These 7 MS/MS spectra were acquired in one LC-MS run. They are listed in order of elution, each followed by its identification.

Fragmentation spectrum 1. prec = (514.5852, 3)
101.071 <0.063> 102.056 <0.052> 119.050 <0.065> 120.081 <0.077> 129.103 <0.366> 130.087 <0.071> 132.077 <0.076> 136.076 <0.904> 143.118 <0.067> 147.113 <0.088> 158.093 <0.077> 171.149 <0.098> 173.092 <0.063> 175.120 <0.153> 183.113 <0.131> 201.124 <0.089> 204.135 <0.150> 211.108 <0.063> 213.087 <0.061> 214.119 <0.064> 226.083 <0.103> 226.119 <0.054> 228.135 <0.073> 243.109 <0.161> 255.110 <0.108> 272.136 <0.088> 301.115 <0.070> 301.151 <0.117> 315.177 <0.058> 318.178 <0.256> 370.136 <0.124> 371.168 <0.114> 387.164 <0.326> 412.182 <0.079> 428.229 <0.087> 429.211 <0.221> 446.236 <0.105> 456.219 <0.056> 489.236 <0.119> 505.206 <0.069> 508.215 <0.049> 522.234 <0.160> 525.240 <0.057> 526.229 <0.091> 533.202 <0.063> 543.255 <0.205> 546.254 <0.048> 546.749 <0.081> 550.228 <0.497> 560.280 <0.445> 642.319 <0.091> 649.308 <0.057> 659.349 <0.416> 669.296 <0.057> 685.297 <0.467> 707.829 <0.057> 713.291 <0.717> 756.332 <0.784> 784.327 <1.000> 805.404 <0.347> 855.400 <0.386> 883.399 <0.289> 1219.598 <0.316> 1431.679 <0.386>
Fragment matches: 147.113: y1 | 204.135: y2 | 318.178: y3 | 446.236: y4 | 560.280: y5 | 659.349: y6 | 272.136: b2 | 387.164: b3 | 550.228: b4 | 713.291: b5 | 784.327: b6 | 883.399: b7 | 129.103: y1-H2O | 130.087: y1-NH3 | 301.151: y3-NH3 | 428.229: y4-H2O | 429.211: y4-NH3 | 543.255: y5-NH3 | 642.319: y6-NH3 | 255.110: b2-NH3 | 370.136: b3-NH3 | 533.202: b4-NH3 | 522.234: a4 | 685.297: a5 | 756.332: a6 | 855.400: a7 | 214.119: int. VN | 243.109: int. NQ | 456.219: int. VNQN | 101.071: imm. Q | 136.076: imm. Y
Rank 1: DRDYYAVVNQNGK
Confidence: near certain, 99%
Other candidates: none found
Elemental formula: C66H100N20O23 | Theoretical neutral mass: 1540.7270 Da | Share of listed intensity explained: 73% | Cleavages seen: 11 of 12

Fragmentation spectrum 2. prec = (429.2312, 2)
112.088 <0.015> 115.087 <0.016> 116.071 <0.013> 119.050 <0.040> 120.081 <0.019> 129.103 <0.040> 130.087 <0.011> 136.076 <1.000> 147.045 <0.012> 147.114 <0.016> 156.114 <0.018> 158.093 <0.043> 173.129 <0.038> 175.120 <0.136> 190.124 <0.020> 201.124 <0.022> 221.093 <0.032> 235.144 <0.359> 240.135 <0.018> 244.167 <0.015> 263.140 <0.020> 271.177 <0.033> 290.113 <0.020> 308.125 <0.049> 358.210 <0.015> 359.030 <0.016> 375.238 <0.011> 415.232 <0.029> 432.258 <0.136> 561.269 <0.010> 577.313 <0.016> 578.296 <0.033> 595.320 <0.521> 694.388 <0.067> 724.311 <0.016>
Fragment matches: 175.120: y1 | 375.238: y3 | 432.258: y4 | 595.320: y5 | 694.388: y6 | 263.140: b2 | 158.093: y1-NH3 | 271.177: y2-NH3 | 358.210: y3-NH3 | 415.232: y4-NH3 | 577.313: y5-H2O | 578.296: y5-NH3 | 235.144: a2 | 173.129: int. SL-CO | 201.124: int. SL | 221.093: int. YG | 290.113: int. YGS-H2O | 308.125: int. YGS | 112.088: imm. R-NH3 | 136.076: imm. Y
Rank 1: YVYGSLR
Confidence: near certain, 99%
Other candidates: none found
Elemental formula: C40H60N10O11 | Theoretical neutral mass: 856.4443 Da | Share of listed intensity explained: 90% | Cleavages seen: 5 of 6

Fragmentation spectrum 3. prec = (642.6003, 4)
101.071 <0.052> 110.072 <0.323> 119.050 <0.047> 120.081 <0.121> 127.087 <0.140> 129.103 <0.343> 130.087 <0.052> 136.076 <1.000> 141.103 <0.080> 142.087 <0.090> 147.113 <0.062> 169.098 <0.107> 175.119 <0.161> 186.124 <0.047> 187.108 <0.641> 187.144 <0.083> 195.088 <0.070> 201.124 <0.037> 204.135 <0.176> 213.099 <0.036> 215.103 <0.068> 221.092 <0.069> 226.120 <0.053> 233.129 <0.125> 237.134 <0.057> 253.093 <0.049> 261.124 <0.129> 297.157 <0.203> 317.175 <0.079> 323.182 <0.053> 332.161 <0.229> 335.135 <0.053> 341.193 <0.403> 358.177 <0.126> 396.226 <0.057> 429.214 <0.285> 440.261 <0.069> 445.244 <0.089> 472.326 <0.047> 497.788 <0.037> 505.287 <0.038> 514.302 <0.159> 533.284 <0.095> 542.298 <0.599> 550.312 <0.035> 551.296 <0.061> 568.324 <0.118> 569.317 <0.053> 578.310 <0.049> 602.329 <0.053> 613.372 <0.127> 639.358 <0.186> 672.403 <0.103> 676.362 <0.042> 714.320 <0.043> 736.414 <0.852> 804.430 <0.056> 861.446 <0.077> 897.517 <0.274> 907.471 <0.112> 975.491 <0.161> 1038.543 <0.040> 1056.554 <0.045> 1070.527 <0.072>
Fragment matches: 175.119: y1 | 472.326: y4 | 672.403: y6 | 897.517: y8 | 497.788: y9^2+ | 1056.554: b10 | 578.310: b11^2+ | 440.261: y8-H2O^2+ | 1038.543: b10-H2O | 975.491: b19-NH3^2+ | 297.157: int. PQA | 101.071: imm. Q | 110.072: imm. H | 136.076: imm. Y
Rank 1: LKDAYGAHVTVITM(+15.99)GPPQAEAILR
Confidence: very likely, 90%
Other candidates: none found
Elemental formula: C114H187N31O34S | Theoretical neutral mass: 2566.3577 Da | Share of listed intensity explained: 27% | Cleavages seen: 7 of 23
Another precursor seems to contribute: DVPPYALVYGNPAQVHGK, charge 3, m/z 642.34; its peaks: 147.113: y1 | 204.135: y2 | 215.103: b2 | 341.193: y3 | 568.324: y5 | 639.358: y6 | 736.414: y7 | 907.471: y9

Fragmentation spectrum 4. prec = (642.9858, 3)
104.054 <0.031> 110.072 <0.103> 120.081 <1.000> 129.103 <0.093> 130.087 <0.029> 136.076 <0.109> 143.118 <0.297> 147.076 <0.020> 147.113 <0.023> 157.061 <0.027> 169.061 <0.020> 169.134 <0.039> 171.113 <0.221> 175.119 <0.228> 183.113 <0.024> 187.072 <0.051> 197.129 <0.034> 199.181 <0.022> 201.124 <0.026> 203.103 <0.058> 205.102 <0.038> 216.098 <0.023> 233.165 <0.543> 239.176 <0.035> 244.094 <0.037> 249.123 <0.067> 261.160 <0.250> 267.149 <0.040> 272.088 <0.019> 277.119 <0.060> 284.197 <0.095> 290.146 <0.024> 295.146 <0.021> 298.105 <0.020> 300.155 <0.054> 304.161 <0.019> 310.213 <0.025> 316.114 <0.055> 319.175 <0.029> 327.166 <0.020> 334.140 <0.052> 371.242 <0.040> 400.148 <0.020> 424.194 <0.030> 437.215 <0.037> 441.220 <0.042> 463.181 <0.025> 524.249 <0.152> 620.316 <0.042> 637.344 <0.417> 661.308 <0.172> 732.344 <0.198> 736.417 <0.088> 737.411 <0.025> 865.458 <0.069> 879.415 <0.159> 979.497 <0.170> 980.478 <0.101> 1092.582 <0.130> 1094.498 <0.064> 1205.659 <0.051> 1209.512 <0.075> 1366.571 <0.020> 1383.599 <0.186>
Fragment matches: 175.119: y1 | 290.146: y2 | 437.215: y3 | 524.249: y4 | 661.308: y5 | 732.344: y6 | 879.415: y7 | 1094.498: y9 | 1383.599: y12 | 171.113: b2 | 284.197: b3 | 1366.571: y12-NH3 | 143.118: a2 | 183.113: int. LS-H2O | 201.124: int. LS | 216.098: int. NT | 249.123: int. TF | 110.072: imm. H | 120.081: imm. F
Rank 1: AVIFLSSDNTFAHSFDR
Confidence: near certain, 99%
Other candidates: none found
Elemental formula: C87H127N23O27 | Theoretical neutral mass: 1925.9272 Da | Share of listed intensity explained: 49% | Cleavages seen: 11 of 16
Another precursor seems to contribute: IFFEGELINEVPVHER, charge 3, m/z 643.34; its peaks: 261.160: b2 | 304.161: y2 | 441.220: y3 | 637.344: y5 | 736.417: y6 | 865.458: y7 | 979.497: y8 | 1092.582: y9 | 1205.659: y10

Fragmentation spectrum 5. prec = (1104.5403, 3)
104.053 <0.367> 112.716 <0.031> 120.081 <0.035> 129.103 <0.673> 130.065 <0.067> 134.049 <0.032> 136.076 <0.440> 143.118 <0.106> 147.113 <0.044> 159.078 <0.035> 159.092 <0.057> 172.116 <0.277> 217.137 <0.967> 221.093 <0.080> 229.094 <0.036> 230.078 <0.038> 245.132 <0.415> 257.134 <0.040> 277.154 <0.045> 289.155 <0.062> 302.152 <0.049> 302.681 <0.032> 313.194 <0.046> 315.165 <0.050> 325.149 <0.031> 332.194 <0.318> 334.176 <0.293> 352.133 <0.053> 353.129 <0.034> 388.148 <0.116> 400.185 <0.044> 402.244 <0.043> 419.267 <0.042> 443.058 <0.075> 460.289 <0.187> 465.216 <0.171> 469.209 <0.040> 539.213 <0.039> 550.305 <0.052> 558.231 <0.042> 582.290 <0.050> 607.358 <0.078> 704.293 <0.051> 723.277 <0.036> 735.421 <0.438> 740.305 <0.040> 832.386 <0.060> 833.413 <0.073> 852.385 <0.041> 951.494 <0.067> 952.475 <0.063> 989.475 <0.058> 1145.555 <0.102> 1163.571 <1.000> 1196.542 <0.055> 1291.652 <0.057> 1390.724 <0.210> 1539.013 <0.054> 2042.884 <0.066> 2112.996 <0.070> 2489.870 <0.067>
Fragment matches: 147.113: y1 | 332.194: y3 | 460.289: y4 | 607.358: y5 | 735.421: y7 | 951.494: y9 | 1163.571: y11 | 582.290: y11^2+ | 1390.724: y13 | 245.132: b2 | 465.216: b4 | 129.103: y1-H2O | 315.165: y3-NH3 | 833.413: y8-NH3 | 1145.555: y11-H2O | 217.137: a2 | 159.078: int. SA | 221.093: int. YG | 229.094: int. NN | 230.078: int. GDG | 277.154: int. LY | 334.176: int. LYG | 388.148: int. NSAD | 400.185: int. DGLN | 104.053: imm. M | 120.081: imm. F | 136.076: imm. Y | 159.092: imm. W
Rank 1: MLYGLGDGLNNWSINSADVKPDTDGAFKGQK
Confidence: very likely, 90%
Other candidates: none found
Elemental formula: C145H223N39O48S | Theoretical neutral mass: 3310.5928 Da | Share of listed intensity explained: 77% | Cleavages seen: 10 of 30

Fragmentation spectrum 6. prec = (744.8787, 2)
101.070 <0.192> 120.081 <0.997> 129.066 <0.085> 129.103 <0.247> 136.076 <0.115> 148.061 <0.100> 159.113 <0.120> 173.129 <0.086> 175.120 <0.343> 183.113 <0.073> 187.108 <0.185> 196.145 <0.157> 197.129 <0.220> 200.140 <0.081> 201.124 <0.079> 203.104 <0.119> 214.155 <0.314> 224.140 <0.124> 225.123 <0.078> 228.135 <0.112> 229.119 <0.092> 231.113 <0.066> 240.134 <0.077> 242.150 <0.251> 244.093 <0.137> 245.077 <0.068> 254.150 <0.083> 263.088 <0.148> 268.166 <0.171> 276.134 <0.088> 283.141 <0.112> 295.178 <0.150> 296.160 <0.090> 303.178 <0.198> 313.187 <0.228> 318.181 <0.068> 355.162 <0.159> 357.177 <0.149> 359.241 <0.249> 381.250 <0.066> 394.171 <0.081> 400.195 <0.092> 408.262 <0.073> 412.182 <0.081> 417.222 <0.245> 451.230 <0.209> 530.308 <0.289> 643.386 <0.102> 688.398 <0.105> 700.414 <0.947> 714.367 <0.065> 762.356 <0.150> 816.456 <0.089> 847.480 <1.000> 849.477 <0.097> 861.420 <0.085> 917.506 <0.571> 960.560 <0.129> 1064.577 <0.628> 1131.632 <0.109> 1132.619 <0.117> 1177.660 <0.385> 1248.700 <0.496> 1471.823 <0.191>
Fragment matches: 148.061: y1 | 263.088: y2 | 762.356: y6 | 861.420: y7 | 245.077: y2-H2O | 254.150: b3-H2O
Rank 1: ASINEIVKELEDE
Confidence: very likely, 90%
Other candidates: none found
Elemental formula: C63H105N15O26 | Theoretical neutral mass: 1487.7355 Da | Share of listed intensity explained: 5% | Cleavages seen: 4 of 12
Another precursor seems to contribute: VSVEGPQEFQGNIFGLINQR, charge 3, m/z 744.72; its peaks: 175.120: y1 | 187.108: b2 | 303.178: y2 | 417.222: y3 | 530.308: y4 | 643.386: y5 | 700.414: y6 | 847.480: y7 | 960.560: y8 | 1131.632: y10

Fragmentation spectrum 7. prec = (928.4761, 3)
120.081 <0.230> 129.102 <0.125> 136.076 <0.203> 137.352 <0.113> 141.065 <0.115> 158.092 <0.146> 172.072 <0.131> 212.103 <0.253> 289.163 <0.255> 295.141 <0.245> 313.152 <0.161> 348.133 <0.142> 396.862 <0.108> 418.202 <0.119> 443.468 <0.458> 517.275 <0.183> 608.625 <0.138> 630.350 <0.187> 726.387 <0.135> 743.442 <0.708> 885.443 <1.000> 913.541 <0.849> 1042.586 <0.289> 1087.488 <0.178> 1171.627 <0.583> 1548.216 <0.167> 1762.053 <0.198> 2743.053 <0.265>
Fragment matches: 289.163: y2 | 418.202: y3 | 517.275: y4 | 630.350: y5 | 743.442: y6 | 913.541: y8 | 1042.586: y9 | 1171.627: y10 | 313.152: b6^2+ | 885.443: b8 | 158.092: y1-NH3 | 141.065: b2-H2O | 212.103: int. PN | 120.081: imm. F
Rank 1: GTEHISFLPNTAC(+57.02)AIEEGIIIVENR
Confidence: very likely, 90%
Other candidates: none found
Elemental formula: C121H195N33O40S | Theoretical neutral mass: 2782.3960 Da | Share of listed intensity explained: 66% | Cleavages seen: 10 of 24

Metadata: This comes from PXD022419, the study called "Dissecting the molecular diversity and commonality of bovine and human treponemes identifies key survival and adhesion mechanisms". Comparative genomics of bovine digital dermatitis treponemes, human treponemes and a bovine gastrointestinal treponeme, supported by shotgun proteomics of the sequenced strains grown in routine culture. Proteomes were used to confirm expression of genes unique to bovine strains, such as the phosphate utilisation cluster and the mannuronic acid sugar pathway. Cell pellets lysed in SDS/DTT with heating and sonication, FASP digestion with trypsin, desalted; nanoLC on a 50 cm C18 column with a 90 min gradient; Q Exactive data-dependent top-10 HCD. Recorded for this sample: material: cell pellet. Proteins were cut into peptides with trypsin. Instrument: Q Exactive.